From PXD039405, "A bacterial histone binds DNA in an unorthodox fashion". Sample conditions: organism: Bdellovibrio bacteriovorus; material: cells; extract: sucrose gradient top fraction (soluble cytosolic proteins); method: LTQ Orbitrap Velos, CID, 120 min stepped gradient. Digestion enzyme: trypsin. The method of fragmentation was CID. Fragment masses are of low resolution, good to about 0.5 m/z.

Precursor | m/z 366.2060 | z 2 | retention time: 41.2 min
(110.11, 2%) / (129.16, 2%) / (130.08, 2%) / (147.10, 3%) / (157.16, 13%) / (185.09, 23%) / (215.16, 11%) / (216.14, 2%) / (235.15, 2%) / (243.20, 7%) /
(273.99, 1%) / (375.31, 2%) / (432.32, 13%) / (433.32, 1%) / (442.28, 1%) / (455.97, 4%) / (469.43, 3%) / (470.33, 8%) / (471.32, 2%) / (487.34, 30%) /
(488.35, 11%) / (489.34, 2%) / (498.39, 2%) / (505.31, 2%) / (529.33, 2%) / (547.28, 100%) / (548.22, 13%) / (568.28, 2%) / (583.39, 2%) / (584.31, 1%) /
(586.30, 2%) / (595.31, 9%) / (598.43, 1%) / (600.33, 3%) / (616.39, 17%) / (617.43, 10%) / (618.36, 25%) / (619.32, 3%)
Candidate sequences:
- IADGLSR: confident
Mass error: +0.1 ppm; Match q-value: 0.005; Order not shown by the fragments: S6-R7
Matched peaks:
(110.11, 2%) (?) / (129.16, 2%) (?) / (130.08, 2%) (?) / (147.10, 3%) (?) / (157.16, 13%) (a2 or y1-H2O) / (185.09, 23%) (b2) / (215.16, 11%) (?) / (216.14, 2%) (?) / (235.15, 2%) (?) / (243.20, 7%) (?) /
(273.99, 1%) (?) / (375.31, 2%) (y3) / (432.32, 13%) (y4) / (433.32, 1%) (y4 13C) / (442.28, 1%) (?) / (455.97, 4%) (?) / (469.43, 3%) (?) / (470.33, 8%) (b5) / (471.32, 2%) (b5 13C) / (487.34, 30%) (?) /
(488.35, 11%) (?) / (489.34, 2%) (?) / (498.39, 2%) (?) / (505.31, 2%) (?) / (529.33, 2%) (?) / (547.28, 100%) (y5) / (548.22, 13%) (y5 13C) / (568.28, 2%) (?) / (583.39, 2%) (?) / (584.31, 1%) (?) /
(586.30, 2%) (?) / (595.31, 9%) (?) / (598.43, 1%) (?) / (600.33, 3%) (y6-H2O) / (616.39, 17%) (?) / (617.43, 10%) (?) / (618.36, 25%) (y6) / (619.32, 3%) (y6 13C)